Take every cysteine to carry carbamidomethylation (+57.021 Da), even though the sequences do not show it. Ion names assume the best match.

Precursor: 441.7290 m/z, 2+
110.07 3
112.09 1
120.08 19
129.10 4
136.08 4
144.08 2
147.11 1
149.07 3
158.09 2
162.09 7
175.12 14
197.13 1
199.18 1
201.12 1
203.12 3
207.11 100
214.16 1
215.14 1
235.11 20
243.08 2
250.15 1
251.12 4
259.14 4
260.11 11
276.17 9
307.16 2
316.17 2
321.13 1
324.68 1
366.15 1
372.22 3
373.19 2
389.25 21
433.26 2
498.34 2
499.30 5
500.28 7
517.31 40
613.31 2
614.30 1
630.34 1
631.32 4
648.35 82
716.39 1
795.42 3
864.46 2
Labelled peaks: y1+ +R at 175.12, y2+ +T at 276.17, y3+ +I at 389.25, y4+ +Q at 517.31, y5+ +M at 648.35, y5++ at 324.68, y6+ +F at 795.42, b2+ +SF at 235.11, b3+ +M at 366.15, y1-NH3+ at 158.09, y2-NH3+ at 259.14, y3-NH3+ at 372.22, y4-H2O+ at 499.30, y4-NH3+ at 500.28, y4-H2O++ at 250.15, y5-H2O+ at 630.34, y5-NH3+ at 631.32, y5-NH3++ at 316.17, a2+ at 207.11, internal IT-H2O at 197.13, internal IT at 215.14, internal MQ at 260.11, internal MQI at 373.19, imm R-NH3 at 112.09, imm F at 120.08
Assignment: SFMQITR 0.99
Formula: C38H63N11O11S
Calculated mass: 881.4429 Da
Mass error: +0.6 ppm
Explained intensity: 88%
Neutral mass: 881.443 Da
Order not shown by the fragments: none

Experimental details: The peptides come from proteins digested with trypsin. MS/MS on Orbitrap Exploris 480, fragmentation by HCD.